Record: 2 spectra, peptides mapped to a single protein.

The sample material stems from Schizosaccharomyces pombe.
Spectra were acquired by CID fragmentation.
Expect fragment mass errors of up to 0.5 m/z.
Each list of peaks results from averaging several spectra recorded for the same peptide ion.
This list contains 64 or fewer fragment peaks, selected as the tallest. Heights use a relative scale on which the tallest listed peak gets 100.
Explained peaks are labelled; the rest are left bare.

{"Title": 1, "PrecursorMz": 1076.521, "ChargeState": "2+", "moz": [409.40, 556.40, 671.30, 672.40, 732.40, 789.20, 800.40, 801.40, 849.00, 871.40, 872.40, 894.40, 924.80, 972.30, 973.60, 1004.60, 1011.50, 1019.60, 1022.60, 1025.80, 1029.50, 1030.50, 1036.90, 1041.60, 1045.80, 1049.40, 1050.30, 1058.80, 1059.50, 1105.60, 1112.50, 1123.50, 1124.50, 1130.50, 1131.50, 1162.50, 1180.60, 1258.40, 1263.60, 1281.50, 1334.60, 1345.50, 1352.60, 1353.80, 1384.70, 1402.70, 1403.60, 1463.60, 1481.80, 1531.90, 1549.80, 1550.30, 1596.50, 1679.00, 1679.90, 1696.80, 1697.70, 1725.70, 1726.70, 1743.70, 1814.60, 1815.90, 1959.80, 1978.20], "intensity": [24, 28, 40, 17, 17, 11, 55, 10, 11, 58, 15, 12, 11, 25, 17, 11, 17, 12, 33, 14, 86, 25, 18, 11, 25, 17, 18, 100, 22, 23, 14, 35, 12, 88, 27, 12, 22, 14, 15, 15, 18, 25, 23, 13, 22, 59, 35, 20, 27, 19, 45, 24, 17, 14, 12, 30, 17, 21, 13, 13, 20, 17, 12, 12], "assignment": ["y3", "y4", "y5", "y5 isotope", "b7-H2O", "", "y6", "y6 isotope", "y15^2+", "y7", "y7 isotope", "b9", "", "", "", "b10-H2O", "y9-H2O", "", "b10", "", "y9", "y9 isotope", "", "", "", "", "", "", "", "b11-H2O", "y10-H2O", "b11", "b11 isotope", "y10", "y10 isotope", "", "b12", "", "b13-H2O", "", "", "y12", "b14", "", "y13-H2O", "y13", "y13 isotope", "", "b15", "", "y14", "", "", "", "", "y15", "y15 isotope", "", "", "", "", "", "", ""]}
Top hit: LTAAVFFGSQTGTAEDFAYR [99%]

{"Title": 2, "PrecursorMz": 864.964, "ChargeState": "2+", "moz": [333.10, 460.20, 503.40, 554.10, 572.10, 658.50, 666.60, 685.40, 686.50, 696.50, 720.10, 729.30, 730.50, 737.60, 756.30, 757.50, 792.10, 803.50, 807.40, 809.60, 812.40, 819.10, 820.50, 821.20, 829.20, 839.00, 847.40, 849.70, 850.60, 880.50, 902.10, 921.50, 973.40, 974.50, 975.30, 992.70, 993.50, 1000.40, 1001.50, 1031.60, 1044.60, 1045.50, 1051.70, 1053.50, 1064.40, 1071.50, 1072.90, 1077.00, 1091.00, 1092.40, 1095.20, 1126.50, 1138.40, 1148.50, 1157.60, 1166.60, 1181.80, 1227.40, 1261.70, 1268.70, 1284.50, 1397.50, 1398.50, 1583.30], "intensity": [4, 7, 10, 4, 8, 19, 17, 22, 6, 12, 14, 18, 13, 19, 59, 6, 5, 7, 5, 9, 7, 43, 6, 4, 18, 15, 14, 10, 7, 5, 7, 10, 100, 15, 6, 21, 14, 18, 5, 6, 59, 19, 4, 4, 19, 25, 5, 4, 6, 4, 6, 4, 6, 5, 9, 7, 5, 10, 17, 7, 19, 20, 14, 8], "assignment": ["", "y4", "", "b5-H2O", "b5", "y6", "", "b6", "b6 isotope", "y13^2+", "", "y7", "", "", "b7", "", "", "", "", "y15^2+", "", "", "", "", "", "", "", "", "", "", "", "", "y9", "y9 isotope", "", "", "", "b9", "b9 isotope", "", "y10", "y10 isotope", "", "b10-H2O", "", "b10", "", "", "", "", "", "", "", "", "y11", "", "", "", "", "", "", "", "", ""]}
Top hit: Q(-17.03)LLSFIAPFAPTPESK [99%]

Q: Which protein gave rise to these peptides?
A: NADPH--cytochrome P450 reductase (ccr1, P36587).

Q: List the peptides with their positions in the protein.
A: LTAAVFFGSQTGTAEDFAYR (51-70), QLLSFIAPFAPTPESK (371-386).

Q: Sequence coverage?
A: Sequence coverage: 36/678 residues, 5%.